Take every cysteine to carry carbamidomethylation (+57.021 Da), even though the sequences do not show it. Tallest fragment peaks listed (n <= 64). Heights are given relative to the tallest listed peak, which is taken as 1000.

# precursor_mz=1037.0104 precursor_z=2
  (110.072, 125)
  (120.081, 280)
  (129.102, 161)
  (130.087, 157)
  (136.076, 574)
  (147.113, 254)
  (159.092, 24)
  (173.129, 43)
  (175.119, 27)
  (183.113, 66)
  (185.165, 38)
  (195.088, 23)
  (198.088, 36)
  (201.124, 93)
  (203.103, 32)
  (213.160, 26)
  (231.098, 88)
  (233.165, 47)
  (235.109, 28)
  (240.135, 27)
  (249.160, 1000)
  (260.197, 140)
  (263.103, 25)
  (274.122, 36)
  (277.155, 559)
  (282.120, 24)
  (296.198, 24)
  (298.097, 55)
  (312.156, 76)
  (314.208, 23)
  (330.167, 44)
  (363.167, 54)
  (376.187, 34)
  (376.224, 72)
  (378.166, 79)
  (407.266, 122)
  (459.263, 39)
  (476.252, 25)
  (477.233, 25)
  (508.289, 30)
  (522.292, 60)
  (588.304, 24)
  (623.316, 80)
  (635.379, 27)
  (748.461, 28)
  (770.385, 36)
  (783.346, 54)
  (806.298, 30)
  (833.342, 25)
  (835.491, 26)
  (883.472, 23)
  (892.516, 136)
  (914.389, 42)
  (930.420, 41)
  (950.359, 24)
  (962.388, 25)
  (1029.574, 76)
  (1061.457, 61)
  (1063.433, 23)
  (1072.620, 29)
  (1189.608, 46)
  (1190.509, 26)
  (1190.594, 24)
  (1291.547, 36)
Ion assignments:
- 110.07: H immonium
- 120.08: F immonium
- 129.10: y1-H2O
- 130.09: y1-NH3
- 136.08: Y immonium
- 147.11: y1
- 173.13: internal-VT-CO
- 183.11: internal-VT-H2O
- 185.17: internal-IV-CO
- 195.09: internal-HG
- 201.12: internal-VT
- 203.10: internal-TE-CO
- 213.16: internal-IV
- 231.10: internal-TE
- 235.11: internal-DF-CO
- 249.16: a2
- 260.20: y2
- 263.10: internal-DF
- 277.16: b2
- 282.12: internal-HGS
- 296.20: internal-IVT-H2O
- 298.10: internal-CH
- 312.16: internal-VTE-H2O
- 314.21: internal-IVT
- 330.17: internal-VTE
- 376.19: internal-LDF
- 376.22: b3
- 378.17: internal-TEF
- 407.27: y3
- 459.26: b4-H2O
- 477.23: internal-VTEF
- 522.29: y4
- 588.30: b5-H2O
- 635.38: y5
- 748.46: y6
- 835.49: y7
- 892.52: y8
- 1029.57: y9
- 1189.61: y10
Best hit: YIVTEFMCHGSLLDFLK [0.99]
Molecular formula: C96H145N21O26S2
Precursor error: -2.3 ppm
Matched intensity: 84%
Bond coverage: 12 of 16
From protein: Tyrosine-protein kinase Fgr (FGR, P09769)
Protein's organism: Homo sapiens
Measured neutral mass: 2072.006 Da

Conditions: Sample from Homo sapiens. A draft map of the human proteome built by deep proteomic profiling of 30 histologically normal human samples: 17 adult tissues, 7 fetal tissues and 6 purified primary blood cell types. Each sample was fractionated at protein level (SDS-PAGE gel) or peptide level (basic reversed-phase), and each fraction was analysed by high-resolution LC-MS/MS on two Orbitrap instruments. Experimental condition: clinical group: histologically normal; time: adult; material: monocytes; extract: basic reversed-phase peptide fractionation; method: basic reversed-phase fractionation, LTQ Orbitrap Velos; fraction: 03. MS/MS fragmentation: HCD.